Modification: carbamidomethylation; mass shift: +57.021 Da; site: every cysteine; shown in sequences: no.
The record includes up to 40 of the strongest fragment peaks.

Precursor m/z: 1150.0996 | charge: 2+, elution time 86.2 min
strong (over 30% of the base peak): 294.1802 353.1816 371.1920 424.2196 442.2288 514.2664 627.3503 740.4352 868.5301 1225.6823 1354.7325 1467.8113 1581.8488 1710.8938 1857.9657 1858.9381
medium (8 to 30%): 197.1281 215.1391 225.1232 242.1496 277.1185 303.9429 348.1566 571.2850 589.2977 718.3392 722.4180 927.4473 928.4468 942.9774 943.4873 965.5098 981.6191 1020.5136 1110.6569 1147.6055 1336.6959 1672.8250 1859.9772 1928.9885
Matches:
1) ELQAFENIEDEIKLIGYFK	firm, 99%
Modified residues: none
Chemical formula: C107H163N23O33
Calculated mass: 2298.1784 Da
Explained intensity: 85%
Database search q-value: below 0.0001
Precursor neutral mass: 2298.185 Da
Explained peaks: 215.1391 (a2), 225.1232 (b2-H2O), 242.1496 (internal-LQ), 277.1185 (internal-FE), 294.1802 (y2), 348.1566 (internal-AFE), 353.1816 (b3-H2O), 371.1920 (b3), 424.2196 (b4-H2O), 442.2288 (b4), 514.2664 (y4), 571.2850 (b5-H2O), 589.2977 (b5), 627.3503 (y5), 718.3392 (b6), 740.4352 (y6), 868.5301 (y7), 927.4473 (b8-H2O), 928.4468 (b8-NH3), 981.6191 (y8), 1020.5136 (y17-NH3(2+)), 1110.6569 (y9), 1225.6823 (y10), 1354.7325 (y11), 1467.8113 (y12), 1581.8488 (y13), 1672.8250 (b14), 1710.8938 (y14), 1857.9657 (y15), 1928.9885 (y16)

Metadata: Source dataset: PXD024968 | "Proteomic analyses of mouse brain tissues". The sample was taken from Mus musculus. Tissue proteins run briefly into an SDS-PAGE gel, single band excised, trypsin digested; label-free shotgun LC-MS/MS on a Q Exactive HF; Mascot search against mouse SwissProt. Digestion of the proteins employed trypsin. Tandem mass spectra were obtained on Q Exactive HF by means of HCD fragmentation.